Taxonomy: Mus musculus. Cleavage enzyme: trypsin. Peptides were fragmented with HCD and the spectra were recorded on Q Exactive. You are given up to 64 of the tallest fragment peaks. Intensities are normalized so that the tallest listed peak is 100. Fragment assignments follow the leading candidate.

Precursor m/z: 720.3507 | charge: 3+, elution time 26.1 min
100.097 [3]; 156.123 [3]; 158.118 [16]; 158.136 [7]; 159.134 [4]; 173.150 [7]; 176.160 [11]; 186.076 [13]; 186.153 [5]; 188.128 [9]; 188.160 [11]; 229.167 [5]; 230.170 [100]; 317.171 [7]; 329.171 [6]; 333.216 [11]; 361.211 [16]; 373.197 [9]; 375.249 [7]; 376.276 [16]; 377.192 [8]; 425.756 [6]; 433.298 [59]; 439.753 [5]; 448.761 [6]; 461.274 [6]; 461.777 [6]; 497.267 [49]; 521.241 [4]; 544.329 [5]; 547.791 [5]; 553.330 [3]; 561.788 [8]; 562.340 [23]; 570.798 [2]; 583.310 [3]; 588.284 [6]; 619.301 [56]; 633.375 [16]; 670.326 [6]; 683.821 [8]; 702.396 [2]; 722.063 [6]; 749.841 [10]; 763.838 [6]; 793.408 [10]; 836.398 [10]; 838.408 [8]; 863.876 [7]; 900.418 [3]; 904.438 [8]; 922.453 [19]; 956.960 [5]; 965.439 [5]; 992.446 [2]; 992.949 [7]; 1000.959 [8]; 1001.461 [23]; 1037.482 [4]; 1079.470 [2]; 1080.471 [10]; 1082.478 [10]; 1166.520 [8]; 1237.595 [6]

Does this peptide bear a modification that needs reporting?
Yes. To be listed: a TMT 6/10/11-plex tag on the N-terminus, carbamidomethylation on C2, a TMT 6/10/11-plex tag on K3, carbamidomethylation on C8 and a TMT 6/10/11-plex tag on K12.

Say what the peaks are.
376.276 -> y1; 433.298 -> y2; 562.340 -> y3; 633.375 -> y4; 793.408 -> y5; 922.453 -> y6; 1037.482 -> y7; 1166.520 -> y8; 361.211 -> b1; 521.241 -> b2; 439.753 -> b3++; 497.267 -> b4++; 561.788 -> b5++; 1237.595 -> b6; 619.301 -> b6++; 683.821 -> b7++; 763.838 -> b8++; 863.876 -> b10++; 544.329 -> y3-H2O; 904.438 -> y6-H2O; 333.216 -> a1; 230.170 -> intact tag

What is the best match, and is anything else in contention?
[TMT6plex]-MC[Carbamidomethyl]K[TMT6plex]DEDEC[Carbamidomethyl]AEGK[TMT6plex] [99%]

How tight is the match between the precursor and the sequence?
We calculate m/z 720.3510, so the error is -0.5 ppm.

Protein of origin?
Fibrillin-1 (Fbn1, Q61554), residues 2246 to 2257.